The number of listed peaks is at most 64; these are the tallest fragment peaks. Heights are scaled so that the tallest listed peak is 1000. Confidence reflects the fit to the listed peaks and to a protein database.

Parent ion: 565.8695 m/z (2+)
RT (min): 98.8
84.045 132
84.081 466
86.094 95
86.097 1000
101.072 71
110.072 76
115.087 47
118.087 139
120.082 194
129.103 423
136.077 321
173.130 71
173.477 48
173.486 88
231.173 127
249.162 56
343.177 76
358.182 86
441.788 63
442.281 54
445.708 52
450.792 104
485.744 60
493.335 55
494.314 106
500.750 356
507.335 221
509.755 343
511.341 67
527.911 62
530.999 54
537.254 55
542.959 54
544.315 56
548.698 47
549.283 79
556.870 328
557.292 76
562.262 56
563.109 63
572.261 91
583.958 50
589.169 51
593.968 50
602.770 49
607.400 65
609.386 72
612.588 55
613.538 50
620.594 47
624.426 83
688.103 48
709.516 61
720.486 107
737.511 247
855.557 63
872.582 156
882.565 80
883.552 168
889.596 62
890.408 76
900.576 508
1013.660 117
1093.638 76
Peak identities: 118.087 is y1 +V | 231.173 is y2 +I | 889.596 is y7 | 511.341 is b4 | 624.426 is b5 +I | 737.511 is b6 +L | 900.576 is b7 +Y | 450.792 is b7++ | 1013.660 is b8 +I | 507.335 is b8++ | 493.335 is y8-NH3++ | 494.314 is b4-NH3 | 607.400 is b5-NH3 | 720.486 is b6-NH3 | 882.565 is b7-H2O | 883.552 is b7-NH3 | 441.788 is b7-H2O++ | 442.281 is b7-NH3++ | 101.072 is a1 | 709.516 is a6 | 872.582 is a7 | 556.870 is parent-H2O++ | 84.045 is imm. Q-NH3 | 86.097 is imm. L/I | 136.077 is imm. Y
Proposed sequence: QLLRILYIV (secure, 99%)
Modified residues: none
Chemical formula: C55H95N13O12
Mass error: +1.9 ppm
Matched intensity: 53%
Source protein: E3 ubiquitin-protein ligase HECTD1 (HECTD1, Q9ULT8)
Location: 2002-2010
Measured neutral mass: 1129.724 Da

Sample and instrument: Source organism: Homo sapiens. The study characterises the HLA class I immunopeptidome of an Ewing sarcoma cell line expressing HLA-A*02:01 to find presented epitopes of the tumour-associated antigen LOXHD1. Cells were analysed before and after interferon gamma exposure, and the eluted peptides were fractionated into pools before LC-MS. Conditions of this sample: run type: fraction series; strain: SK-N-MC expressing HLA-A*02:01; material: cells; health: Ewing sarcoma; treatment: interferon gamma; dose: 100 IU/mL; time: 24 h; extract: HLA class I peptides (bb7.2 immunoprecipitation); fraction: 7. Prep note: protease digestion skipped. Mass spectrometer: Orbitrap Fusion. Fragmentation method: HCD.